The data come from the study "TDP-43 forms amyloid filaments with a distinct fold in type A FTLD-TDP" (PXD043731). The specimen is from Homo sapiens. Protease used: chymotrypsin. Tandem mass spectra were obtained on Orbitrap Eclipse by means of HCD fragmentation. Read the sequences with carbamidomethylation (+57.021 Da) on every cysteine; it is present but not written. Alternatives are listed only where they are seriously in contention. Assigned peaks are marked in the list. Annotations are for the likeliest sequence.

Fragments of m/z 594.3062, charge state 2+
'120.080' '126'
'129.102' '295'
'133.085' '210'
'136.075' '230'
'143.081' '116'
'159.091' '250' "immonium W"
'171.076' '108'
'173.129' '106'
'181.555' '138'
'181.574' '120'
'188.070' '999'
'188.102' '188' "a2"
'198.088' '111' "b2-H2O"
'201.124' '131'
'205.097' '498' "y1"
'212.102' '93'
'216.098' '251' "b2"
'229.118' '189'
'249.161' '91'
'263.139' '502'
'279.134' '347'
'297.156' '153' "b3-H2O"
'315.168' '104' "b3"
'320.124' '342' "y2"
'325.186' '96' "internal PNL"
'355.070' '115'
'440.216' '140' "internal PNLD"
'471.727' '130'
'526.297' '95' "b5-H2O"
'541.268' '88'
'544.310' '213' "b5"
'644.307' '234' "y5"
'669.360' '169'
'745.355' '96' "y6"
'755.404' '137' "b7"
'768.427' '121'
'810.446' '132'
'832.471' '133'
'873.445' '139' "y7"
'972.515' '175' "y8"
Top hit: NTVKTPNLDW 0.99
Chemical formula: C53H82N14O17
Theoretical neutral mass: 1186.5982 Da
Share of listed intensity explained: 41%
Bonds covered: 7 of 9
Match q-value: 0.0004
Protein match: Protein shisa-7 (SHISA7, A6NL88)
Position in protein: 268-277
Taxon: Homo sapiens
Measured neutral mass: 1186.598 Da
Order not fixed by the main ion series: N1-T2, P6-N7